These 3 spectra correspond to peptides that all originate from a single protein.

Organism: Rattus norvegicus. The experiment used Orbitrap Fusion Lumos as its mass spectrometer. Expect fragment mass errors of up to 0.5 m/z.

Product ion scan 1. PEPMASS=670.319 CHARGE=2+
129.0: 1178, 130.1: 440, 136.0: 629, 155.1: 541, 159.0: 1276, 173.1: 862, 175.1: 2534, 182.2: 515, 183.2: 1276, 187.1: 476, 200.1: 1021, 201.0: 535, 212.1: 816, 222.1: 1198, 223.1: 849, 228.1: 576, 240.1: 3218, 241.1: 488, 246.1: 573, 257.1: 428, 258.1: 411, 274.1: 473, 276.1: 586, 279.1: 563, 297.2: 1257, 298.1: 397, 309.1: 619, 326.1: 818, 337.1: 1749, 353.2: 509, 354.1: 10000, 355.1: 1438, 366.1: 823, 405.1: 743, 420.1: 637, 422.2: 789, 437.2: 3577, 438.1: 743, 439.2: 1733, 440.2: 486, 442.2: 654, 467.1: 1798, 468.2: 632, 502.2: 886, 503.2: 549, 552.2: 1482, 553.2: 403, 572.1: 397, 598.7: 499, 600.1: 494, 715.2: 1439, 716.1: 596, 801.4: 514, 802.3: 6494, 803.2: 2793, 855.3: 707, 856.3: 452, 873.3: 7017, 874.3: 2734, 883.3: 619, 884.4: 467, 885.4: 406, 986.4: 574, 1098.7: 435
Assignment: [-17.0265]-QQNLASYDYVR, very high
Interpreted peaks: 136.0 [Y immonium], 175.1 [y1], 212.1 [a2], 222.1 [b2-H2O], 240.1 [b2], 257.1 [y2-NH3], 274.1 [y2], 326.1 [a3], 337.1 [b3-NH3], 354.1 [b3], 355.1 [b3 isotope], 420.1 [y3-NH3], 437.2 [y3], 438.1 [y3 isotope], 439.2 [a4], 467.1 [b4], 468.2 [b4 isotope], 552.2 [y4], 553.2 [y4 isotope], 715.2 [y5], 716.1 [y5 isotope], 802.3 [y6], 803.2 [y6 isotope], 855.3 [y7-H2O], 873.3 [y7], 874.3 [y7 isotope], 986.4 [y8]

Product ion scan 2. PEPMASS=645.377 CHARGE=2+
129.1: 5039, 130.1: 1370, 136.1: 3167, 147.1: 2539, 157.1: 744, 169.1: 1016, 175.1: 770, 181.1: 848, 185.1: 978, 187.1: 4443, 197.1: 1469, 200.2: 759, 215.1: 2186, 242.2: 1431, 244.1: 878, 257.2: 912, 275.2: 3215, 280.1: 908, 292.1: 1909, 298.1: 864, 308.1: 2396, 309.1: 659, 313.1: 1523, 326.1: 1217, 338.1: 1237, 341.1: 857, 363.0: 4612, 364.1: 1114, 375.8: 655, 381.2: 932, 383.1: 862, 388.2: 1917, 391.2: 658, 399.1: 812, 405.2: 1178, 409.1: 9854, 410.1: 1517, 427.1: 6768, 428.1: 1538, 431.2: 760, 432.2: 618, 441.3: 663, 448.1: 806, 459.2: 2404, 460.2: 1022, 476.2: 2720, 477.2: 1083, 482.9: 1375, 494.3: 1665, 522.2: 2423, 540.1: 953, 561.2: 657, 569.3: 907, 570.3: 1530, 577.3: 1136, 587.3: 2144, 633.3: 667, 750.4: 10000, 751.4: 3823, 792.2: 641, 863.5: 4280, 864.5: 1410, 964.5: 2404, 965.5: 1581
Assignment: [-17.0265]-QTLTIYQALKK, very high
Interpreted peaks: 129.1 [y1-H2O], 136.1 [Y immonium], 147.1 [y1], 185.1 [a2], 257.2 [y2-H2O], 275.2 [y2], 298.1 [a3], 308.1 [b3-H2O], 326.1 [b3], 375.8 [y6^2+], 388.2 [y3], 399.1 [a4], 409.1 [b4-H2O], 427.1 [b4], 428.1 [b4 isotope], 441.3 [y4-H2O], 459.2 [y4], 460.2 [y4 isotope], 482.9 [y8^2+], 522.2 [b5-H2O], 540.1 [b5], 570.3 [y5-NH3], 587.3 [y5], 750.4 [y6], 751.4 [y6 isotope], 863.5 [y7], 864.5 [y7 isotope], 964.5 [y8], 965.5 [y8 isotope]

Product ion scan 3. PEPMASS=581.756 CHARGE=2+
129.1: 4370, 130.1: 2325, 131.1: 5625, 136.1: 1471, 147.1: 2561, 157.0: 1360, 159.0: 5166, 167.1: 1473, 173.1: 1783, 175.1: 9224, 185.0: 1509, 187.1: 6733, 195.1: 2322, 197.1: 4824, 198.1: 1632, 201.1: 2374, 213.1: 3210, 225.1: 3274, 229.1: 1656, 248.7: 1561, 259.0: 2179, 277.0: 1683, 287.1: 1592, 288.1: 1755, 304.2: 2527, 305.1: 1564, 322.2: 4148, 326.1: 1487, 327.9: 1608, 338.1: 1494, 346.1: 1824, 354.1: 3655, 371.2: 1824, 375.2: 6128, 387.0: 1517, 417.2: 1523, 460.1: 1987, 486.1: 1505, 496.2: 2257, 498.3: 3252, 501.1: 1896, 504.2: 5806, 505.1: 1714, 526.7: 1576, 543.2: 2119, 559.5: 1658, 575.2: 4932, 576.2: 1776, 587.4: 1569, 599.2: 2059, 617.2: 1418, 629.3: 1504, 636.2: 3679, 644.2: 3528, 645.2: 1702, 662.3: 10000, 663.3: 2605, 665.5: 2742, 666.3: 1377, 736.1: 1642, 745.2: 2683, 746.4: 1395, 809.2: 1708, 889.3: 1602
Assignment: [-17.0265]-QLEM[+15.9949]SAEAER, very high
Interpreted peaks: 175.1 [y1], 197.1 [a2], 225.1 [b2], 287.1 [y2-NH3], 288.1 [y5^2+], 304.2 [y2], 326.1 [a3], 354.1 [b3], 375.2 [y3], 501.1 [b4], 504.2 [y4], 505.1 [y4 isotope], 575.2 [y5], 576.2 [y5 isotope], 662.3 [y6], 663.3 [y6 isotope], 809.2 [y7]

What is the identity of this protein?
Plectin (Plec, P30427).